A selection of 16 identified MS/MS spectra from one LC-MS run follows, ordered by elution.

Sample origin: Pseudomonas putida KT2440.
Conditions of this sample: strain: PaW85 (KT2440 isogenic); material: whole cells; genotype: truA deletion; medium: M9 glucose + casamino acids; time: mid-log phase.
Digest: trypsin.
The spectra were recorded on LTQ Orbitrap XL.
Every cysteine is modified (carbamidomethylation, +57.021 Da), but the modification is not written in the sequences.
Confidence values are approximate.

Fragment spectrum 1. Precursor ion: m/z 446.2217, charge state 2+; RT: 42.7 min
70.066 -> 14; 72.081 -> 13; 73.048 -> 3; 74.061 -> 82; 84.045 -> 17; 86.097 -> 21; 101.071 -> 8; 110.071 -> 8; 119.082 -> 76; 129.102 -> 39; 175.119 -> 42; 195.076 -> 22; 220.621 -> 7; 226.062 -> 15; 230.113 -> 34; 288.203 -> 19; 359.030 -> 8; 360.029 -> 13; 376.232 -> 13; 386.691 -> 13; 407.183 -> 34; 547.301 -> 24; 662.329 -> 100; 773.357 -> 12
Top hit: TQDCVIR
Confidence in the match: highly likely
Could also be: none found
Calculated mass: 890.4280 Da
Matched intensity: 60%
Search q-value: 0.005
Identified fragments:
72.08  immonium V
74.06  a1
84.05  immonium Q-17
86.10  immonium L/I
101.07  immonium Q
175.12  y1
230.11  b2
288.20  y2
386.69  y6-18(2+)
547.30  y4
662.33  y5
773.36  y6-17

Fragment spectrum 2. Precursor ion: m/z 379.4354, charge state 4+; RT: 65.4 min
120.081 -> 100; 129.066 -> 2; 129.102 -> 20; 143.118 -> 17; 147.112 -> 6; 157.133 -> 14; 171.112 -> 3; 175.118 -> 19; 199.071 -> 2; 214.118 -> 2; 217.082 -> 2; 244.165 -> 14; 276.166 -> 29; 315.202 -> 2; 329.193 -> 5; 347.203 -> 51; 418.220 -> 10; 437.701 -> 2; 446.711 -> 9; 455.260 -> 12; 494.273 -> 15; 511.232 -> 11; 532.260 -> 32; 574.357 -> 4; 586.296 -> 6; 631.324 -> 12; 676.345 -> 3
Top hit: KRFDESEEFATR
Confidence in the match: almost certain
Could also be: none found
Calculated mass: 1513.7161 Da
Matched intensity: 62%
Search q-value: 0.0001
Identified fragments:
120.08  immonium F
175.12  y1
199.07  ES-18 internal
217.08  ES internal
276.17  y2
329.19  y3-18
347.20  y3
437.70  b7-18(2+)
446.71  b7(2+)
494.27  y4
511.23  b8(2+)
676.35  b5

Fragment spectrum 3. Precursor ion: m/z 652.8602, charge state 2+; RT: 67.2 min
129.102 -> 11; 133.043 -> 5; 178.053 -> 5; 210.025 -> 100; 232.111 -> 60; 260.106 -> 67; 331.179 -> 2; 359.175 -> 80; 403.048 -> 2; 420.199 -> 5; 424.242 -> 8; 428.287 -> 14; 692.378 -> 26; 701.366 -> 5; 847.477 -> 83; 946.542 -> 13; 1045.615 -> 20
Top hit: CVVVPQGHPLAK
Confidence in the match: highly likely
Could also be: none found
Calculated mass: 1303.7071 Da
Matched intensity: 73%
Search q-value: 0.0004
Identified fragments:
129.10  y1-18
133.04  a1
232.11  a2
260.11  b2
331.18  a3
359.18  b3
420.20  PQGH internal
424.24  y8(2+)
428.29  y4
847.48  y8
946.54  y9
1045.62  y10

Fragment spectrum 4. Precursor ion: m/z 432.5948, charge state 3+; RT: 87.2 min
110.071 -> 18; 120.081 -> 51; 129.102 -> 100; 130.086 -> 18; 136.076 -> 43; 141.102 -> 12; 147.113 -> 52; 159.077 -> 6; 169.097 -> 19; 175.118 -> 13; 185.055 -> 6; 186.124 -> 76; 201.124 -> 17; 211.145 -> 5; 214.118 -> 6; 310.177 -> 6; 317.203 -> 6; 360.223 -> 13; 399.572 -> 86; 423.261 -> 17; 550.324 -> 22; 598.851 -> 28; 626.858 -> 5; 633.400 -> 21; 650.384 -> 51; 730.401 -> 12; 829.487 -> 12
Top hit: VPAAKVDAALAAAK
Confidence in the match: highly likely
Could also be: none found
Calculated mass: 1294.7609 Da
Matched intensity: 51%
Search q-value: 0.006
Identified fragments:
129.10  y1-18
130.09  y1-17
147.11  y1
201.12  y2-17
214.12  AAA internal
360.22  y4
399.57  y13(3+)
550.32  y12(2+)
598.85  y13(2+)
730.40  y8
829.49  y9

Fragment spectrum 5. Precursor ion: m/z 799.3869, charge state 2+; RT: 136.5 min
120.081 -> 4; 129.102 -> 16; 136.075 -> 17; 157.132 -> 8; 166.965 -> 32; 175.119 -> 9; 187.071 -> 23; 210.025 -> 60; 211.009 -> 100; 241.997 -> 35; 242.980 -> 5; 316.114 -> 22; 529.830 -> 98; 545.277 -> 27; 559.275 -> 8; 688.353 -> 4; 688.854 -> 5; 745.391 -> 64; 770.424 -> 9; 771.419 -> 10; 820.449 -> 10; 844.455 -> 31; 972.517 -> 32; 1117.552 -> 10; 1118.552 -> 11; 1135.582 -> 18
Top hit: GEEFYQVSLGGNAAR
Confidence in the match: almost certain
Could also be: none found
Calculated mass: 1596.7532 Da
Matched intensity: 39%
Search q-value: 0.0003
Identified fragments:
120.08  immonium F
136.08  immonium Y
175.12  y1
187.07  b2
316.11  b3
545.28  y6
745.39  y8
844.46  y9
972.52  y10
1118.55  y11-17
1135.58  y11

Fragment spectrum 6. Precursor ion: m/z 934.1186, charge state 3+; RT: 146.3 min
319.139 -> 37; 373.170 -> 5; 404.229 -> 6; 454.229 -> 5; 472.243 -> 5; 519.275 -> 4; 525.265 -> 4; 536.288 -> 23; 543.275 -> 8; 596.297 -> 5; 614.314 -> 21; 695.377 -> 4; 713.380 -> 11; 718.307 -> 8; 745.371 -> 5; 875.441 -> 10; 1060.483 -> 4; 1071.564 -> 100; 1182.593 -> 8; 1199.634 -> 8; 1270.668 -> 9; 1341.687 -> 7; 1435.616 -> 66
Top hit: ATAEVAAVAETDNSEAAQPVEQVEAATK
Confidence in the match: highly likely
Could also be: none found
Calculated mass: 2799.3410 Da
Matched intensity: 65%
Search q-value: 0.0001
Identified fragments:
373.17  b4
454.23  b5-18
472.24  b5
519.28  y5
525.27  b6-18
536.29  y10(2+)
543.28  b6
596.30  b7-18
614.31  b7
695.38  b8-18
713.38  b8
875.44  y8
1071.56  y10
1182.59  y11-17
1199.63  y11
1270.67  y12
1341.69  y13

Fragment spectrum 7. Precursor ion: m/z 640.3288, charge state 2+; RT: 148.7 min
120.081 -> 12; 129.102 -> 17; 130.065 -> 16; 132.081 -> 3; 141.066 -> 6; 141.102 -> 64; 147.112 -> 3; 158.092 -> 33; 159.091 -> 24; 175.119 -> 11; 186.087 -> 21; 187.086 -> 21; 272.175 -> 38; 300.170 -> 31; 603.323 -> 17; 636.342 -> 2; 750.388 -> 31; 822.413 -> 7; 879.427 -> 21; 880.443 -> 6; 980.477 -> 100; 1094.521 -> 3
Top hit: LWTEFSNNIR
Confidence in the match: highly likely
Could also be: none found
Calculated mass: 1278.6357 Da
Matched intensity: 65%
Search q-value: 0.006
Identified fragments:
120.08  immonium F
158.09  y1-17
159.09  immonium W
175.12  y1
272.18  a2
300.17  b2
603.32  y5
750.39  y6
879.43  y7
980.48  y8

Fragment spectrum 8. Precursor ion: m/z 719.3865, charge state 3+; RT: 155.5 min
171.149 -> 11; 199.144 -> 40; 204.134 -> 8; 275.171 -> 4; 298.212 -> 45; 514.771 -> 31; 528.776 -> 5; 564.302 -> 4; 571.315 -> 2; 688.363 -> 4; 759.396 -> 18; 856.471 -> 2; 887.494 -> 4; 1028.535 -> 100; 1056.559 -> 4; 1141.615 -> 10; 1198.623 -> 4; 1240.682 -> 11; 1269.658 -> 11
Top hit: VIREVMQAEAAAKAEAAAAAGK
Confidence in the match: highly likely
Could also be: none found
Calculated mass: 2155.1419 Da
Matched intensity: 21%
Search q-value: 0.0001
Identified fragments:
204.13  y2
275.17  y3
528.78  b9(2+)
564.30  b10(2+)
688.36  y8
759.40  y9
856.47  b7
887.49  y10
1056.56  b9
1198.62  b11
1269.66  b12
Probable co-eluting peptide: VVVLPADLQETVR [z=2] - b2 199.14, b3 298.21, y9 1028.54, y10 1141.62, y11 1240.68

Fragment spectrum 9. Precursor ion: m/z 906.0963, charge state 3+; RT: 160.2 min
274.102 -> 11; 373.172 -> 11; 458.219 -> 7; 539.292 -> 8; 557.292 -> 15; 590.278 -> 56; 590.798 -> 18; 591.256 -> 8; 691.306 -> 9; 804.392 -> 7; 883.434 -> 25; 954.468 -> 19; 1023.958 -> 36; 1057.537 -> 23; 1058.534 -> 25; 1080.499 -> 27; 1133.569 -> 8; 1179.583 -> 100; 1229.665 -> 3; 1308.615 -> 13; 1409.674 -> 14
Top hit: LASGEVIGCFCLTEPQAGSEAHNLR
Confidence in the match: highly likely
Could also be: none found
Calculated mass: 2715.2745 Da
Matched intensity: 63%
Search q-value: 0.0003
Identified fragments:
274.10  SGE internal
373.17  SGEV internal
458.22  b5
557.29  b6
883.43  y8
954.47  y9
1023.96  y18(2+)
1080.50  y19(2+)
1179.58  y11
1308.62  y12
1409.67  y13

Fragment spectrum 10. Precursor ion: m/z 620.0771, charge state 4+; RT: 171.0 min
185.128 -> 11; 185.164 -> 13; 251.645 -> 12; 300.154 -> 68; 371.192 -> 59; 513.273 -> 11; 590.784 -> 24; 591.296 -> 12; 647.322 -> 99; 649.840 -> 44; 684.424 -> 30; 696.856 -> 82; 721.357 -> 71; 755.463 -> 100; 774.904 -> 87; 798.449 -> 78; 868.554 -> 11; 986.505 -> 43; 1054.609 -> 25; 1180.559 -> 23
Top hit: IRDQLTAMGVVLEDSKGTTTWR
Confidence in the match: highly likely
Could also be: none found
Calculated mass: 2476.2744 Da
Matched intensity: 57%
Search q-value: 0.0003
Identified fragments:
513.27  b4
590.78  y10(2+)
647.32  y11(2+)
696.86  y12(2+)
721.36  y6
774.90  y14(2+)
798.45  b7
986.51  b9
1180.56  y10

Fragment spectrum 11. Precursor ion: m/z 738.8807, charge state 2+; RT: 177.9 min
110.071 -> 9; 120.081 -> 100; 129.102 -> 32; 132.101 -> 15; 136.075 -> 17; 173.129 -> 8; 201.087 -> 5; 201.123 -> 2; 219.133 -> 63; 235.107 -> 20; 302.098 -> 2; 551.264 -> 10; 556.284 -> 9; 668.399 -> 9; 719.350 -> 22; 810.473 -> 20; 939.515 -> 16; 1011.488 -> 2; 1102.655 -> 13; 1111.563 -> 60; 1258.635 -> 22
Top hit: KPLSELAAEGDFSL
Confidence in the match: highly likely
Could also be: none found
Calculated mass: 1475.7508 Da
Matched intensity: 75%
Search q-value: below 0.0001
Identified fragments:
120.08  immonium F
132.10  y1
201.09  AE internal
201.12  y2-18
219.13  y2
235.11  FS internal
302.10  EGD internal
556.28  b11(2+)
668.40  b6
810.47  b8
939.52  b9
1111.56  b11
1258.64  b12

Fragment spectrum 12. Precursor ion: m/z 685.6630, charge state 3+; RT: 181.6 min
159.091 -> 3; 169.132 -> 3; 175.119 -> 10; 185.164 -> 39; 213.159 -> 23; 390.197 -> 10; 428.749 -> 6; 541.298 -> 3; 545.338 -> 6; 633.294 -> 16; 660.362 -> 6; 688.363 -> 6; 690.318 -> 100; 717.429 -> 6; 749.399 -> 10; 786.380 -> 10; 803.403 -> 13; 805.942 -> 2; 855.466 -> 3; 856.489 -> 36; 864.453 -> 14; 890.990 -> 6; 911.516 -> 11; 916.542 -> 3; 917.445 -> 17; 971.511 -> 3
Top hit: VLEAGAFGETYNIGGWNEK
Confidence in the match: highly likely
Could also be: none found
Calculated mass: 2053.9745 Da
Matched intensity: 66%
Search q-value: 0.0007
Identified fragments:
159.09  immonium W
185.16  a2
213.16  b2
390.20  y3
541.30  b6
633.29  y5
688.36  b7
690.32  y6
786.38  y7-17
803.40  y7
917.45  y8

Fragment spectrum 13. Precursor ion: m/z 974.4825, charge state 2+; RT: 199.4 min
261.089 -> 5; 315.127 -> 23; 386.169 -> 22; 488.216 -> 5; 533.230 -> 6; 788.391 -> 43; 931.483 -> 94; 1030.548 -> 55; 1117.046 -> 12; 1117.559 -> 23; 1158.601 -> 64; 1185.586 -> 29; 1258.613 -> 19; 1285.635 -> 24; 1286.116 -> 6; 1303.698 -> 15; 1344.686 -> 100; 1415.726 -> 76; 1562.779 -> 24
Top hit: AENAFAWQVSVEELQAR
Confidence in the match: highly likely
Could also be: none found
Calculated mass: 1946.9486 Da
Matched intensity: 76%
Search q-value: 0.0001
Identified fragments:
315.13  b3
386.17  b4
533.23  b5
931.48  y8
1030.55  y9
1158.60  y10
1185.59  b11-18
1344.69  y11
1415.73  y12
1562.78  y13

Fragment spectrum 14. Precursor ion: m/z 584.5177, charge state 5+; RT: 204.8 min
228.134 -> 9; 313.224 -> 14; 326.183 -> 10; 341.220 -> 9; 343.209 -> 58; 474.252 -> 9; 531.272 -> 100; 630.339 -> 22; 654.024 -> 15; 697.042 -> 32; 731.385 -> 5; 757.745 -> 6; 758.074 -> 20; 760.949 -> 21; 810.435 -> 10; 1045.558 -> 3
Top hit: LGGIIIHSLHPDDLHLLDEVTVGMPAR
Confidence in the match: highly likely
Could also be: none found
Calculated mass: 2917.5484 Da
Matched intensity: 83%
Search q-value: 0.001
Identified fragments:
228.13  b3
313.22  a4
326.18  y3-17
341.22  b4
343.21  y3
474.25  y4
531.27  y5
630.34  y6
654.02  b18(3+)
697.04  b19(3+)
731.39  y7

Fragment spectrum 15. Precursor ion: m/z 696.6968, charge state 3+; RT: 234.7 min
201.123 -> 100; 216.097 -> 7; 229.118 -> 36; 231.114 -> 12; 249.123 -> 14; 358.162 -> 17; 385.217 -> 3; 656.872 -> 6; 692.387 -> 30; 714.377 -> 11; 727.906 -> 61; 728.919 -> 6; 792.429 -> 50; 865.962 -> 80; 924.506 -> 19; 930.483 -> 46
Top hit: DLEFEAAAQLRDEIAQLR
Confidence in the match: highly likely
Could also be: none found
Calculated mass: 2087.0647 Da
Matched intensity: 86%
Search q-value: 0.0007
Identified fragments:
201.12  a2
229.12  b2
358.16  b3
385.22  LRD internal
656.87  y11(2+)
692.39  y12(2+)
727.91  y13(2+)
792.43  y14(2+)
865.96  y15(2+)
930.48  y16(2+)

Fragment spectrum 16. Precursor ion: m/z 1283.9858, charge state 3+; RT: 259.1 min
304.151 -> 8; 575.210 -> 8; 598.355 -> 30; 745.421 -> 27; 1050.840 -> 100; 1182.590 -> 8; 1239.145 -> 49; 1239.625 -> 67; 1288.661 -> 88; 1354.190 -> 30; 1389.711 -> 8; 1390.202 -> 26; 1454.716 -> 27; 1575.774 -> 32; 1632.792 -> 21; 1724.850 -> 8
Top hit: VGDKVVFGPYSGSNTVKVDGEDLLVMAENEILAVVEG
Confidence in the match: highly likely
Could also be: none found
Calculated mass: 3848.9394 Da
Matched intensity: 57%
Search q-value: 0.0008
Identified fragments:
304.15  y3
598.36  b6
745.42  b7
1182.59  b23(2+)
1239.15  b24(2+)
1288.66  b25(2+)
1354.19  b26(2+)
1389.71  b27(2+)
1390.20  b27(2+)+i
1575.77  b30(2+)